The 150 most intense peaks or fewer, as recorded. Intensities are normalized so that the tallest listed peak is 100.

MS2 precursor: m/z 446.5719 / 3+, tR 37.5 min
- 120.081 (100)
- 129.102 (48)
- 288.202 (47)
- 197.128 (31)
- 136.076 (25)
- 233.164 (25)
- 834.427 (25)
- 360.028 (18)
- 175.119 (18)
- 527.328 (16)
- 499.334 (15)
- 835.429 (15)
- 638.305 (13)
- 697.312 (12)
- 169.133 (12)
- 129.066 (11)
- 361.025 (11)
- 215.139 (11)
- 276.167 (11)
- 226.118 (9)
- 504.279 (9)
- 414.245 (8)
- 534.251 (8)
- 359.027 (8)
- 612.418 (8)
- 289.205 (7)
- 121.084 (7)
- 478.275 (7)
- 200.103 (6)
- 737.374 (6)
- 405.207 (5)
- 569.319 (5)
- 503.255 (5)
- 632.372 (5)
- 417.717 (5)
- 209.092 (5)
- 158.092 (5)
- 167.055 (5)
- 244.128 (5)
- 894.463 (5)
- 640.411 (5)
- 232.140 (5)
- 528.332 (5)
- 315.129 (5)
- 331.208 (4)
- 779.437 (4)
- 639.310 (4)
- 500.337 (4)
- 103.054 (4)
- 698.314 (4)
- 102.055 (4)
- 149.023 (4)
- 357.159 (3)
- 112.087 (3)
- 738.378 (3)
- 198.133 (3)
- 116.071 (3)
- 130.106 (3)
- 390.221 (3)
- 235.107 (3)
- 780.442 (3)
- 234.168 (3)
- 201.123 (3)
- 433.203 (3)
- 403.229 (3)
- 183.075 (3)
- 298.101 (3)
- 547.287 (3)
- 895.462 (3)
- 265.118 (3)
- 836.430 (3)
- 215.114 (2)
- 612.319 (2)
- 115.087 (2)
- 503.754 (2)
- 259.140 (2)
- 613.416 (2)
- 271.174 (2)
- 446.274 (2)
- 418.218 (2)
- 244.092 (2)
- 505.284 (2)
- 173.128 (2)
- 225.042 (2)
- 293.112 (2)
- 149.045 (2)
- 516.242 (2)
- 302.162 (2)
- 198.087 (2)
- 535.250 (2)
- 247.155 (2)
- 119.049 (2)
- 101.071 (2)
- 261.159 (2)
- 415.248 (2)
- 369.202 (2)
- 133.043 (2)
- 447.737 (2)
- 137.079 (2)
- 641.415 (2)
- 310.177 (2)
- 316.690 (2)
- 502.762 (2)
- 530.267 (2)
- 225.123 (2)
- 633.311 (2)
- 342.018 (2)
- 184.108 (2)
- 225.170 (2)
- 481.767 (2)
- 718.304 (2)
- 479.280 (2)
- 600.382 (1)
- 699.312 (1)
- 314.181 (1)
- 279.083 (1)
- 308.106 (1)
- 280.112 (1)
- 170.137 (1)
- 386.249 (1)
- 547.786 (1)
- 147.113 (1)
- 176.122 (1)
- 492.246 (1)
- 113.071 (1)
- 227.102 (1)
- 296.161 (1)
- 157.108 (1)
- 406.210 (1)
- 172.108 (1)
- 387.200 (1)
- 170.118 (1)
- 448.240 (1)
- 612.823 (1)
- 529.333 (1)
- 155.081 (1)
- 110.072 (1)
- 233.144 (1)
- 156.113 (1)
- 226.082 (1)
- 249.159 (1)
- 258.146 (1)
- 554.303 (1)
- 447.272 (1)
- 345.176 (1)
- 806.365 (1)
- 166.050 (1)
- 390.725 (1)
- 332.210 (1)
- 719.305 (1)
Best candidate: FIDKPVC[+57.0215]FVGR
Probability correct: 0.99
Molecular formula: C62H96N16O15S; Calculated monoisotopic mass: 1336.6962 Da; Share of listed intensity explained: 35%; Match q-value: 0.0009; Protein match: Replication protein A 14 kDa subunit (RPA3, P35244); Protein positions: 20-30; Observed mass: 1336.694 Da; Peptide ends: one end was not made by the enzyme
Interpreted peaks: immonium F 120.081, a2 233.164, y7 834.427, y1 175.119, y7+i 835.429, y5 638.305, b4 504.279, immonium F+i 121.084, y4 478.275, y6 737.374, y7(2+) 417.717, y1-17 158.092, b4-17(2+) 244.128, y2 232.140, y3 331.208, y5+i 639.310, internal PVC[+57.0215] 357.159, immonium R-17 112.087, y6+i 738.378, a2+i 234.168, y7+2i 836.430, y2-17 215.114, y7(2+)+i 418.218, b4+i 505.284, b2 261.159, immonium C(cam) 133.043, y9-18(2+) 530.267, y8(2+) 481.767, y4+i 479.280, y3-17 314.181, y1+i 176.122, y1-18 157.108, y2+i 233.144, y3+i 332.210

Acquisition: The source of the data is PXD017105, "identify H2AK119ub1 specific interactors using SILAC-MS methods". The sample under study is from Homo sapiens. Experimental condition: strain: HEK293T; material: nuclear extract pull-down; extract: mononucleosome pull-down, in-gel digest; bait: H2AK119ub1 mononucleosome and unmodified H2A mononucleosome mixed. Protease used: trypsin. Measured on Q Exactive (HCD).